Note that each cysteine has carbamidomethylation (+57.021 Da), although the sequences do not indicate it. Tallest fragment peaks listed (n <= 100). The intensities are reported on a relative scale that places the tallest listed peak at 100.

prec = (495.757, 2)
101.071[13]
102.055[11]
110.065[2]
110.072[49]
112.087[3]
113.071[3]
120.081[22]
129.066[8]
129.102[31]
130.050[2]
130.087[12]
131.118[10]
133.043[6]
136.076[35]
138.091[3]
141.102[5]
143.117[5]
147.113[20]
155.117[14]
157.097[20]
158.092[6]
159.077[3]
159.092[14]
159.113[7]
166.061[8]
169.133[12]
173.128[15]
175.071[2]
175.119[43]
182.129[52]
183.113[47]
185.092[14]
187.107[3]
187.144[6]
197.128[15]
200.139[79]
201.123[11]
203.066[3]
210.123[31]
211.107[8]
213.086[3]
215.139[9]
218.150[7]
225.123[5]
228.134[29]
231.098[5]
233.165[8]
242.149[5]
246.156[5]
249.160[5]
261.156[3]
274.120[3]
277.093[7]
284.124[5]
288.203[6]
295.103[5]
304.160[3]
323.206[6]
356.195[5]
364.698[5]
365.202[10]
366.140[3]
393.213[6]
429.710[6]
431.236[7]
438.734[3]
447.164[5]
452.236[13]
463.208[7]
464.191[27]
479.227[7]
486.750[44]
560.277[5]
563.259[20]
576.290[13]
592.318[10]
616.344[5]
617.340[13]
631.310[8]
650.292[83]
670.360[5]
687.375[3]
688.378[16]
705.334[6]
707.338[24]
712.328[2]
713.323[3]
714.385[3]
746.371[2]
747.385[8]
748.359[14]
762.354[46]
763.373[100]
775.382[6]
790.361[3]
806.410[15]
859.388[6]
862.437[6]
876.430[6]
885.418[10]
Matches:
#1 QVISVCER	99%
PTMs: only the fixed ones | Calculated monoisotopic mass: 989.4964 Da | Bond coverage: 7 of 7 | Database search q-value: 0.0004 | Protein's organism: Homo sapiens
What each peak is:
- 101.071: a(1)
- 102.055: immonium E
- 112.087: immonium R-NH3
- 133.043: immonium C(cam)
- 158.092: y(1)-NH3
- 175.119: y(1)
- 200.139: a(2)
- 210.123: b(2)-H2O
- 211.107: b(2)-NH3
- 228.134: b(2)
- 304.160: y(2)
- 323.206: b(3)-H2O
- 447.164: y(3)-NH3
- 464.191: y(3)
- 486.750: prec-H2O 2+
- 563.259: y(4)
- 650.292: y(5)
- 763.373: y(6)
- 862.437: y(7)

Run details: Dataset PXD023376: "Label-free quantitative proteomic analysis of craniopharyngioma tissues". Taxon: Homo sapiens. Experimental condition: material: tumor tissue; clinical group: adamantinomatous craniopharyngioma. Enzyme used for proteolysis: trypsin. Recorded with HCD fragmentation (instrument: Q Exactive Plus).